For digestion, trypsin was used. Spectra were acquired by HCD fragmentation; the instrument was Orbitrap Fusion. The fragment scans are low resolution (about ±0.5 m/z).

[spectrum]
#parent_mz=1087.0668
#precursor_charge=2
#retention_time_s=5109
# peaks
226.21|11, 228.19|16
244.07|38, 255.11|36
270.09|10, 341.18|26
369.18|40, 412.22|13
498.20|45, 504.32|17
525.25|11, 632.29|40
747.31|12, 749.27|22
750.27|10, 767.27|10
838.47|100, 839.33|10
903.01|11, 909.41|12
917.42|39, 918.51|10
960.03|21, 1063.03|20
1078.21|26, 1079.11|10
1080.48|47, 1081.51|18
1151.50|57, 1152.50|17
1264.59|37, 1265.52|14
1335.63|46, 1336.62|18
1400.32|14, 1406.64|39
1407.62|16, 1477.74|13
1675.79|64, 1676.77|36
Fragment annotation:
ion	m/z
y(5)	504.32
y(6)	632.29
y(7)	747.31
y(9)	917.42
y(10)	1080.48
y(11)	1151.50
y(12)	1264.59
y(13)	1335.63
y(14)	1406.64
y(15)	1477.74
y(17)	1675.79
y(18)^2	903.01
y(19)^2	960.03
b(2)	255.11
b(3)	369.18
b(4)	498.20
b(7)	767.27
b(9)	909.41
b(7)-H2O	749.27
a(3)	341.18
b(8) or y(17)^2	838.47
precursor-H2O^2	1078.21
y(9)+i	918.51
y(10)+i	1081.51
y(11)+i	1152.50
y(12)+i	1265.52
y(13)+i	1336.62
y(14)+i	1407.62
y(17)+i	1676.77
Ranking:
* [+27.9949]-IINEPTAAALAYGLDKGTGNR (prob. 80%)
Measured neutral mass: 2172.119 Da